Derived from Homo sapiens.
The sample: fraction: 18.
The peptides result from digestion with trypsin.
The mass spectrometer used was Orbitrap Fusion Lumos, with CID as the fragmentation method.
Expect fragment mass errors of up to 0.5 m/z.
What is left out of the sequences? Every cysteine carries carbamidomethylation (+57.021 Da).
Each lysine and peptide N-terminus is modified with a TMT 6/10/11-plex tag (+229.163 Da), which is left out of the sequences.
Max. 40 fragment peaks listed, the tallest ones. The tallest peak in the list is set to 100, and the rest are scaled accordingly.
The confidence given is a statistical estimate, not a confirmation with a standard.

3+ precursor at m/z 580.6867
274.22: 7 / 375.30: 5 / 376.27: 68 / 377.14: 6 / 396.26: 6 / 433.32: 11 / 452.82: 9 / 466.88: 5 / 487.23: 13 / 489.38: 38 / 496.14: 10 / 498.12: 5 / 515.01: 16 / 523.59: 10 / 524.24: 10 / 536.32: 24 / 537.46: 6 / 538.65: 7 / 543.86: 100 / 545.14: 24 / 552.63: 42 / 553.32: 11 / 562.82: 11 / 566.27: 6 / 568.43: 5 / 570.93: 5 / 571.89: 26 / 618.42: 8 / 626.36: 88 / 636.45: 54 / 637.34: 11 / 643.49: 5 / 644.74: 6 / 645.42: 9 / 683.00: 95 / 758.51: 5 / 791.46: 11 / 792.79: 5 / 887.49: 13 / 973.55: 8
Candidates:
* TAQNFLSIFLK | confident
Modified residues: only the fixed ones | Elemental formula: C77[13C]8H136N16[15N]2O20 | Calculated mass: 1739.0387 Da | Share of listed intensity explained: 73% | Backbone bonds with an ion: 6 of 10 | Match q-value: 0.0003 | Protein match: Nipped-B-like protein (NIPBL, Q6KC79) | Species: Homo sapiens | Residues the ladder does not order: T1-F5
Assigned peaks:
274.22: 7 [?] / 375.30: 5 [y4²⁺] / 376.27: 68 [y1] / 377.14: 6 [y1 13C] / 396.26: 6 [b5²⁺] / 433.32: 11 [?] / 452.82: 9 [b6²⁺] / 466.88: 5 [?] / 487.23: 13 [b7-H2O²⁺] / 489.38: 38 [y2] / 496.14: 10 [b7²⁺] / 498.12: 5 [?] / 515.01: 16 [?] / 523.59: 10 [?] / 524.24: 10 [?] / 536.32: 24 [?] / 537.46: 6 [?] / 538.65: 7 [?] / 543.86: 100 [b8-H2O²⁺] / 545.14: 24 [?] / 552.63: 42 [b8²⁺] / 553.32: 11 [?] / 562.82: 11 [?] / 566.27: 6 [?] / 568.43: 5 [?] / 570.93: 5 [?] / 571.89: 26 [?] / 618.42: 8 [y3-H2O] / 626.36: 88 [b9²⁺] / 636.45: 54 [y3] / 637.34: 11 [y3 13C] / 643.49: 5 [?] / 644.74: 6 [?] / 645.42: 9 [?] / 683.00: 95 [b10²⁺] / 758.51: 5 [?] / 791.46: 11 [b5] / 792.79: 5 [?] / 887.49: 13 [b6-NH3] / 973.55: 8 [b7-H2O]